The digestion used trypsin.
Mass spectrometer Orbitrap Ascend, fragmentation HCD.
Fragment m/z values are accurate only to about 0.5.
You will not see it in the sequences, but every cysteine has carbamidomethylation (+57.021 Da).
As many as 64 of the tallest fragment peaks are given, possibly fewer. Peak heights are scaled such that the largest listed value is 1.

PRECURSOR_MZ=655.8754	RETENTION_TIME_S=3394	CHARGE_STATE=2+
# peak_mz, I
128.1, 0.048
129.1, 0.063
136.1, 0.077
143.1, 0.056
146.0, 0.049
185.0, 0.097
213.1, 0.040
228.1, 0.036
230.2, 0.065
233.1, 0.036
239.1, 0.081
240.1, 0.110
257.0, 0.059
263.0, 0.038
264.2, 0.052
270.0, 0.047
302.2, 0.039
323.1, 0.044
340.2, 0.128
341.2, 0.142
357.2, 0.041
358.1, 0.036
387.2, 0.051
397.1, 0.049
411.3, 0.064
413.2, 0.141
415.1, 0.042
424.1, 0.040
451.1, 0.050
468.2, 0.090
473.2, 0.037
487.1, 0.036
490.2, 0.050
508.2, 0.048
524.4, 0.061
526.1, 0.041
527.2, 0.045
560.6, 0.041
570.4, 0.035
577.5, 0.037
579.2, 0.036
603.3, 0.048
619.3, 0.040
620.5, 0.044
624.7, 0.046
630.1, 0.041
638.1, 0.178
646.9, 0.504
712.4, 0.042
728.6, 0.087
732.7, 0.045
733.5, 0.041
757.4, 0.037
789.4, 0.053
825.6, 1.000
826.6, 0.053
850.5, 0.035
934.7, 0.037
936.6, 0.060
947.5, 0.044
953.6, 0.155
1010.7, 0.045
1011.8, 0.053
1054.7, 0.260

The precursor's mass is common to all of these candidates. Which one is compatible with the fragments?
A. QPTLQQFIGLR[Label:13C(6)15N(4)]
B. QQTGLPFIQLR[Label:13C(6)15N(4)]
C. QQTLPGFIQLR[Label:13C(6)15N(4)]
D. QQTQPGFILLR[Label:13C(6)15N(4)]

Choice D (QQTQPGFILLR[Label:13C(6)15N(4)]).

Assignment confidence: near certain, 99%
Identified fragments:
y1+	185.0
b2-H2O+	239.1
b2-NH3+	240.1
b3-H2O+	340.2
b3-NH3+	341.2
y3+	411.3
y7++	413.2
b4-H2O+	468.2
y4+	524.4
prec-H2O++	646.9
y6+	728.6
y7+	825.6
y7+ isotope	826.6
y8-NH3+	936.6
y8+	953.6
y9+	1054.7